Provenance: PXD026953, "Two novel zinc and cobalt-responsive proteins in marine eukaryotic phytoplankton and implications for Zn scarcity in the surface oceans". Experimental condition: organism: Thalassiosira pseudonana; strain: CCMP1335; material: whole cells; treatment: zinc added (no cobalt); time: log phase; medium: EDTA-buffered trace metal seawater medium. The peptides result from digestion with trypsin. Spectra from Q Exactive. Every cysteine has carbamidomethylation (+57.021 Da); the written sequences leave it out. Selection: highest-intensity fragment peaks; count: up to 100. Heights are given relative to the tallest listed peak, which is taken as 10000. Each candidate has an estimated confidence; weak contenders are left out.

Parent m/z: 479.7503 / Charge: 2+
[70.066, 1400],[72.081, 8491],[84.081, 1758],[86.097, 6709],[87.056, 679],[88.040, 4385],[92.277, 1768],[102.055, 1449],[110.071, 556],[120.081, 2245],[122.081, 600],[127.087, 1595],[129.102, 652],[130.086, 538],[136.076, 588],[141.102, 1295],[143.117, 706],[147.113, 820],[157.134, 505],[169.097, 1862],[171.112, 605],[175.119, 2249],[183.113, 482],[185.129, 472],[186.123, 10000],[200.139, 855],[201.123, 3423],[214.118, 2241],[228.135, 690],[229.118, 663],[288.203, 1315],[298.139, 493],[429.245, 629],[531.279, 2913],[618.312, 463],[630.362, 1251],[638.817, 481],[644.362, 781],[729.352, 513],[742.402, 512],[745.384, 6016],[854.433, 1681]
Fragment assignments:
mz,ion
175.12,y1 +R
288.20,y2 +L
630.36,y5 +VNE
745.38,y6 +D
214.12,b2 +NV
87.06,a1
186.12,a2
72.08,imm V
86.10,imm L/I
88.04,imm D
102.06,imm E
Assignment: NVDVNELR
Confidence: confident
Mods: none; Elemental formula: C39H67N13O15; Mass error: -2.0 ppm; Neutral mass: 957.486 Da